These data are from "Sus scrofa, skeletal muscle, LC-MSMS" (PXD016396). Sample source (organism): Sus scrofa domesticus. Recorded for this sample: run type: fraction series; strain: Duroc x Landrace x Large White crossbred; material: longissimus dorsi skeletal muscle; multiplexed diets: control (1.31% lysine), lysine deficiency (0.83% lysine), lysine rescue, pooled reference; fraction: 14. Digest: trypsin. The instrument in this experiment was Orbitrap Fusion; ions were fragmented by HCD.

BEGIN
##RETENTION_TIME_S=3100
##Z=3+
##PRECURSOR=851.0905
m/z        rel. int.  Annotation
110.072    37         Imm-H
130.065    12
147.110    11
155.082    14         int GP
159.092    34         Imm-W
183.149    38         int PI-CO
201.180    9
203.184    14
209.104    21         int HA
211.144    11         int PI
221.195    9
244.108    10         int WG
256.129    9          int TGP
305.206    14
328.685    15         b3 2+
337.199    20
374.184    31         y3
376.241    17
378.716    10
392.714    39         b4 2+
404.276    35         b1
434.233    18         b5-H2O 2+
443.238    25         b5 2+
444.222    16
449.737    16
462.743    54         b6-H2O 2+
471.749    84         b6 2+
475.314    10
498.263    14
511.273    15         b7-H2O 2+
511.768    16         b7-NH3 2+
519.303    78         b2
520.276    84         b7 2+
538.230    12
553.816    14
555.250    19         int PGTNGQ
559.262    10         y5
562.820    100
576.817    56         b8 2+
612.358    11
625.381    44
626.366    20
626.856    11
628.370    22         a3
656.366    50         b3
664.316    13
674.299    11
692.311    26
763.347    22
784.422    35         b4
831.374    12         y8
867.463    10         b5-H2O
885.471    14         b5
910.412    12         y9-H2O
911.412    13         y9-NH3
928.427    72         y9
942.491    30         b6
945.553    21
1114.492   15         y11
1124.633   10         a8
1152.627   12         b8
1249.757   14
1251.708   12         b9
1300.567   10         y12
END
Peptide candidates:
- (+304.21)-VDHQTGPIVWGEPGTNGQHAF - 99%
Chemical formula: C107[13C]7H167N32[15N]O34; Monoisotopic mass: 2550.2558 Da; Error: -2.4 ppm; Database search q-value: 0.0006; Precursor neutral mass: 2550.250 Da